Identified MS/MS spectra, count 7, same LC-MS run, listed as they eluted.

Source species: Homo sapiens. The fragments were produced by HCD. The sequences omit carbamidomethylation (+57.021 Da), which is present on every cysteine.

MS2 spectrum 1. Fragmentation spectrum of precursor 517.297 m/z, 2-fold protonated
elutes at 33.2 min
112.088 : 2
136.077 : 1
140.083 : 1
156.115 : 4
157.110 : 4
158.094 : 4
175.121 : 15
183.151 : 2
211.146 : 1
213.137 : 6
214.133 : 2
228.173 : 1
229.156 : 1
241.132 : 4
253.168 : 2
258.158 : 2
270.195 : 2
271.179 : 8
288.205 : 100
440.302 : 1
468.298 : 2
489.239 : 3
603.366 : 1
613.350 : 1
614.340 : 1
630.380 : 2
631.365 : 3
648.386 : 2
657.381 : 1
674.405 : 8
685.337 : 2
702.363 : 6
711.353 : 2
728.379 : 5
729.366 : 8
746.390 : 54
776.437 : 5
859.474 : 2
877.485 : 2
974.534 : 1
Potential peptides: {"RTPLYDLR": "very strong"}
Mods: none | Calculated monoisotopic mass: 1032.5716 Da | Share of listed intensity explained: 85%
Assigned peaks:
- y2, 288.205
- b6, 746.390
- y1, 175.121
- b6-NH3, 729.366
- y2-NH3, 271.179
- b6-H2O, 728.379
- y6, 776.437
- y1-H2O, 157.110
- y1-NH3, 158.094
- b2-NH3, 241.132
- b5, 631.365
- internal PLYD, 489.239
- y7, 877.485
- b4, 468.298
- immonium R-NH3, 112.088
- b2, 258.158
- y2-H2O, 270.195
- internal PL-CO, 183.151
- b7, 859.474
- a5, 603.366
- internal PL, 211.146
- a4, 440.302
- b5-NH3, 614.340
- immonium Y, 136.077
- b5-H2O, 613.350

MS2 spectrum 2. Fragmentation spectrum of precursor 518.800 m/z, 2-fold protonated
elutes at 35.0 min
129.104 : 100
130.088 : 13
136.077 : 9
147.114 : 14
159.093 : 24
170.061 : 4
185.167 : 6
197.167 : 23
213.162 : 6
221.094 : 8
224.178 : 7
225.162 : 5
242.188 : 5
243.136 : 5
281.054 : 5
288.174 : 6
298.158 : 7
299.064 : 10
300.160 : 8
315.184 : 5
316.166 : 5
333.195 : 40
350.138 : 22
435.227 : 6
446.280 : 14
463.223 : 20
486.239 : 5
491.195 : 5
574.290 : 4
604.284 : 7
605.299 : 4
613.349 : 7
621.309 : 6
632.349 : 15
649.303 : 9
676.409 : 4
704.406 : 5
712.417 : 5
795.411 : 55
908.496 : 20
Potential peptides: {"KIYGELWK": "very strong"}
Mods: none | Calculated monoisotopic mass: 1035.5753 Da | Share of listed intensity explained: 78%
Assigned peaks:
- y1-H2O, 129.104
- y6, 795.411
- y2, 333.195
- immonium W, 159.093
- internal YGE, 350.138
- internal IYGE, 463.223
- y7, 908.496
- y5, 632.349
- y3, 446.280
- y1, 147.114
- y1-NH3, 130.088
- immonium Y, 136.077
- internal GEL, 300.160
- internal YG, 221.094
- b2-H2O, 224.178
- b6, 704.406
- y2-NH3, 316.166
- internal EL, 243.136
- b2-NH3, 225.162
- b2, 242.188
- internal GELW, 486.239
- y2-H2O, 315.184
- a6, 676.409
- b5-NH3, 574.290

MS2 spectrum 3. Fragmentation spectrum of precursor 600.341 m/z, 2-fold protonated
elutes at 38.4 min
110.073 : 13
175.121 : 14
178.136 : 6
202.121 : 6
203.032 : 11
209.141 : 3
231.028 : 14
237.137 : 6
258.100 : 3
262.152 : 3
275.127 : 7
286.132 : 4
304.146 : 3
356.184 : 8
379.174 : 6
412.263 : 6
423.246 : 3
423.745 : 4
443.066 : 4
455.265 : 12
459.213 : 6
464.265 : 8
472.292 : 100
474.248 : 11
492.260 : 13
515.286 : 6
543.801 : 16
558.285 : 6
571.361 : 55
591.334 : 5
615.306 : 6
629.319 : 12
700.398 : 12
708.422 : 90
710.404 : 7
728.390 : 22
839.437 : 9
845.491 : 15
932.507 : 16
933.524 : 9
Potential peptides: {"LGPSHHVPLSR": "very strong"}
Mods: none | Calculated monoisotopic mass: 1198.6571 Da | Share of listed intensity explained: 83%
Assigned peaks:
- y4, 472.292
- y6, 708.422
- y5, 571.361
- b7, 728.390
- y10²⁺, 543.801
- y8, 932.507
- y7, 845.491
- y1, 175.121
- b5, 492.260
- immonium H, 110.073
- y4-NH3, 455.265
- b6, 629.319
- a7, 700.398
- b5-H2O, 474.248
- a5, 464.265
- internal HH, 275.127
- y9²⁺, 515.286
- internal PSHHV, 558.285
- internal GPSH, 379.174
- internal HV, 237.137
- internal PSHH, 459.213
- p-H2O²⁺, 591.334
- y7²⁺ isotope, 423.745
- y7²⁺, 423.246
- y2, 262.152
- internal HV-CO, 209.141

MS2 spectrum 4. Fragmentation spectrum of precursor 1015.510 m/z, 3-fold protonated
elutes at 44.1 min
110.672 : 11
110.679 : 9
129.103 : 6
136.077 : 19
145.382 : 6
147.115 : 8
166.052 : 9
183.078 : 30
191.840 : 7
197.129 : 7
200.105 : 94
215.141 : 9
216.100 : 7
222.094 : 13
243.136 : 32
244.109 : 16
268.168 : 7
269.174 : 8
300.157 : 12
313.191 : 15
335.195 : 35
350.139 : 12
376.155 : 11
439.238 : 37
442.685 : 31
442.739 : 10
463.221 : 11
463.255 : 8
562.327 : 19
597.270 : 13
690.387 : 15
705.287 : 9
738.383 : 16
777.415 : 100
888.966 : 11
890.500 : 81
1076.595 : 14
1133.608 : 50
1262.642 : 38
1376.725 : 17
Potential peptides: {"HAGSWYTASGPQLNAQLEGWLSQVQSTK": "strong"}
Mods: none | Calculated monoisotopic mass: 3043.4788 Da | Share of listed intensity explained: 67%
Assigned peaks:
- y7, 777.415
- internal AQ, 200.105
- y8, 890.500
- y10, 1133.608
- y11, 1262.642
- y3, 335.195
- internal LE, 243.136
- immonium Y, 136.077
- y5, 562.327
- internal GW, 244.109
- y6, 690.387
- internal AQL, 313.191
- y9, 1076.595
- internal LEG, 300.157
- internal LE-CO, 215.141
- y4, 463.255
- y1, 147.115
- internal SQ, 216.100
- y1-H2O, 129.103

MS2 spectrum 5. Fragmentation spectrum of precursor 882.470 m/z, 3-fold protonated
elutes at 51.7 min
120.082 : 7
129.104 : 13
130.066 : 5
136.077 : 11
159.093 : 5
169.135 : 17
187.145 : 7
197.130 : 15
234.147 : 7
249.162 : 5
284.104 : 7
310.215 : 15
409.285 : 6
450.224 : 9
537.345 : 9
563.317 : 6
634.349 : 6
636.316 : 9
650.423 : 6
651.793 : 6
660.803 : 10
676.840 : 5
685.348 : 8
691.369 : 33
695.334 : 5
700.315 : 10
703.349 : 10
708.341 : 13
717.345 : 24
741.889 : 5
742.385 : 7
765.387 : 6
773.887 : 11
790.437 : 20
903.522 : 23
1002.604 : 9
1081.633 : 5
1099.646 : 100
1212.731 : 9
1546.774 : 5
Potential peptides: {"KAM(ox)ESHKDEFTIIPVLVGALSESK": "strong"}
Mods: oxidation on M3 | Calculated monoisotopic mass: 2644.3782 Da | Share of listed intensity explained: 78%
Assigned peaks:
- y11, 1099.646
- y7, 691.369
- b12²⁺, 717.345
- y9, 903.522
- y8, 790.437
- internal PV-CO, 169.135
- internal PV, 197.130
- internal IPV, 310.215
- y1-H2O, 129.104
- b12-H2O²⁺, 708.341
- b13²⁺, 773.887
- b11²⁺, 660.803
- b6, 700.315
- y12, 1212.731
- internal PVLVGA, 537.345
- b6-CH4SO, 636.316
- y4, 450.224
- immonium F, 120.082
- y2, 234.147
- b11-H2O²⁺, 651.793
- y6, 634.349
- internal PVLV, 409.285
- b13, 1546.774
- y11-H2O, 1081.633

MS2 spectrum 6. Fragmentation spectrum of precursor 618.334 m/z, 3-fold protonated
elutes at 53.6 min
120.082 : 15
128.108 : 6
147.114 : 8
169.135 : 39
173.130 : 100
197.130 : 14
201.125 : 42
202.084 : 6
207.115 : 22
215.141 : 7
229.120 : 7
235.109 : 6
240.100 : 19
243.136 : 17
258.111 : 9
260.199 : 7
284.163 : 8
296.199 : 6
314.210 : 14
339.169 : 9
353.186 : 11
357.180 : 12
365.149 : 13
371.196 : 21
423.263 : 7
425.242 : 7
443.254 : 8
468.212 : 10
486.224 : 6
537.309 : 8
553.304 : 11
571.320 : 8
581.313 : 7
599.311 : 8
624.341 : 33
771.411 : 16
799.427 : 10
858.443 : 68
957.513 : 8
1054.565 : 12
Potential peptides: {"SIIEQLDPVSFSNYLK": "very strong"}
Mods: none | Calculated monoisotopic mass: 1851.9618 Da | Share of listed intensity explained: 93%
Assigned peaks:
- a2, 173.130
- y7, 858.443
- b2, 201.125
- internal PV-CO, 169.135
- y5, 624.341
- internal SF-CO, 207.115
- internal IEQ, 371.196
- internal EQ-H2O, 240.100
- internal IE, 243.136
- y6, 771.411
- immonium F, 120.082
- internal PV, 197.130
- b3, 314.210
- internal SNY, 365.149
- y9, 1054.565
- internal QLD, 357.180
- b5-H2O, 553.304
- internal IEQ-H2O, 353.186
- b7, 799.427
- internal EQ, 258.111
- y8, 957.513
- b4, 443.254
- internal PVS, 284.163
- y4, 537.309
- y1, 147.114
- internal IE-CO, 215.141
- y2, 260.199
- y3, 423.263
- b4-H2O, 425.242
- internal LD, 229.120
- internal EQLD, 486.224
- internal SN, 202.084
- internal SF, 235.109
- b3-H2O, 296.199

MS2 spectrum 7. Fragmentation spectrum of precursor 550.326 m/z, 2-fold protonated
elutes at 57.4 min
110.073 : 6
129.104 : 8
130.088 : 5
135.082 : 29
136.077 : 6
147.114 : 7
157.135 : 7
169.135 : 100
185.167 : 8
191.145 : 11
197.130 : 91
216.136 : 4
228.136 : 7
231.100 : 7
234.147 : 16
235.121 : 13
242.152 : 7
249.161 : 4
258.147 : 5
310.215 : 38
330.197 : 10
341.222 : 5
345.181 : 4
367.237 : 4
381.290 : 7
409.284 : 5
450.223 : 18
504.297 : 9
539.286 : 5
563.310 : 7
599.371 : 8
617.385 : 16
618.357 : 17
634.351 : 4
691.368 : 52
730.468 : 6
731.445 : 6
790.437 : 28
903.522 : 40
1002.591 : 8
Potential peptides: {"PVLVGALSESK": "very strong"}
Mods: none | Calculated monoisotopic mass: 1098.6285 Da | Share of listed intensity explained: 72%
Assigned peaks:
- a2, 169.135
- b2, 197.130
- y7, 691.368
- y9, 903.522
- b3, 310.215
- y8, 790.437
- y4, 450.223
- y2, 234.147
- y1-H2O, 129.104
- y10, 1002.591
- y5, 563.310
- y1, 147.114
- internal GAL, 242.152
- a4, 381.290
- internal VGA, 228.136
- internal LVGA, 341.222
- y1-NH3, 130.088
- b4, 409.284
- y6, 634.351
- y3-H2O, 345.181
- y2-H2O, 216.136